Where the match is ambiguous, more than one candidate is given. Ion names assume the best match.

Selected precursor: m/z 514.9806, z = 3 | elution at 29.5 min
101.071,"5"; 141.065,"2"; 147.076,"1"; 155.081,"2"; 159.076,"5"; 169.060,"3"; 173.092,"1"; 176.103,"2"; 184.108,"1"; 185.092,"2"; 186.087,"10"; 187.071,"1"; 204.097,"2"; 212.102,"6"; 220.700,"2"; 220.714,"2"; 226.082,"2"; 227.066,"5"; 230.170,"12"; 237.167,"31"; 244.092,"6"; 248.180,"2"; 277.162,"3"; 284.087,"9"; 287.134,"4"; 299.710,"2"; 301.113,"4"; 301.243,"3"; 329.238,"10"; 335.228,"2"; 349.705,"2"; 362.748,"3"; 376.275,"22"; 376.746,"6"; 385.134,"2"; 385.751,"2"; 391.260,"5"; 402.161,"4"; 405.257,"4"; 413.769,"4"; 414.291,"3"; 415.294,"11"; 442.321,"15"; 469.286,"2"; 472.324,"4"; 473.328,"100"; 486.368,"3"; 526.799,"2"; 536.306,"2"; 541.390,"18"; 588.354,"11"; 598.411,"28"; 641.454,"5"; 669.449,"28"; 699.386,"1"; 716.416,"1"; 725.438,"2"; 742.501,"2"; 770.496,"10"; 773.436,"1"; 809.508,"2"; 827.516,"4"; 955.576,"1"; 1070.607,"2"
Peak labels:
mz,ion
376.275,y1+ +K[+229.1629]
473.328,y2+ +P
237.167,y2++
588.354,y3+ +D
716.416,y4+ +Q
773.436,y5+ +G
329.238,b1+ +[+229.1629]-V
442.321,b2+ +L
541.390,b3+ +V
598.411,b4+ +G
669.449,b5+ +A
770.496,b6+ +T
827.516,b7+ +G
955.576,b8+ +Q
1070.607,b9+ +D
699.386,y4-NH3+
349.705,y4-H2O++
809.508,b7-H2O+
301.243,a1+
641.454,a5+
742.501,a6+
141.065,int TG-H2O
155.081,int AT-H2O
159.076,int TG
173.092,int AT
186.087,int GQ
244.092,int QD
287.134,int TGQ
301.113,int GQD
402.161,int TGQD
101.071,imm Q
230.170,whole tag
Best candidate: [+229.1629]-VLVGATGQDPK[+229.1629]
Probability: 0.99
Lower-ranked matches: n/a
Chemical formula: C63[13C]8H121N15[15N]2O20
From protein: Iron-sulfur cluster carrier protein (DQK91_17290, A0A6P1ZEL3)
Protein positions: 382-392
Observed mass: 1541.920 Da

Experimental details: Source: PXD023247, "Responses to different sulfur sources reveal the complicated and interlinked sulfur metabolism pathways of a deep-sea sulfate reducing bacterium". Biological source: Oceanidesulfovibrio marinus. The sample: run type: fraction series; strain: CS1; material: cells. Peptides were generated by digestion with trypsin. Instrument: Q Exactive Plus, HCD.